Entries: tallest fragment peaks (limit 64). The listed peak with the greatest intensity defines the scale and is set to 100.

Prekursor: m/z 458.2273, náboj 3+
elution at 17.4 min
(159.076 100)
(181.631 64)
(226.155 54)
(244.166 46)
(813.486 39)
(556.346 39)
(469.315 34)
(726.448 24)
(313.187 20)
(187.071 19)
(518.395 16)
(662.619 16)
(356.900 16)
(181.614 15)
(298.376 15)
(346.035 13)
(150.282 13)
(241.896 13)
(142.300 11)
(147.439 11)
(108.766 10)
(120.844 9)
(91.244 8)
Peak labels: 159.08: a2, 187.07: b2, 226.16: y2-H2O, 244.17: y2, 313.19: int. SPK, 469.32: y4, 556.35: y5, 726.45: y7, 813.49: y8
Suggested sequence: DAGDSNSGLSPKPK
How sure: very likely
Mass error: -2.1 ppm
Intensity explained: 62%
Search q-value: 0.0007
Neutral mass: 1371.660 Da

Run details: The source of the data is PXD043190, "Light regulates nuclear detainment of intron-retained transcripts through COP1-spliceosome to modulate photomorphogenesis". organism=Arabidopsis thaliana. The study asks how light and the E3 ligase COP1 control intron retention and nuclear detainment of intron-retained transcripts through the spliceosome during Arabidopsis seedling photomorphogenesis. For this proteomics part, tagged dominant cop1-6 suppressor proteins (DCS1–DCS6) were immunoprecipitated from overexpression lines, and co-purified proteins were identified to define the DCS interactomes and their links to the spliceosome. Conditions of this sample: genotype: DCS2 overexpression (YFP tag); treatment: immunoprecipitation bait DCS2 (YFP tag). Proteolytic enzyme: trypsin. Run on Orbitrap Fusion, fragmented with HCD.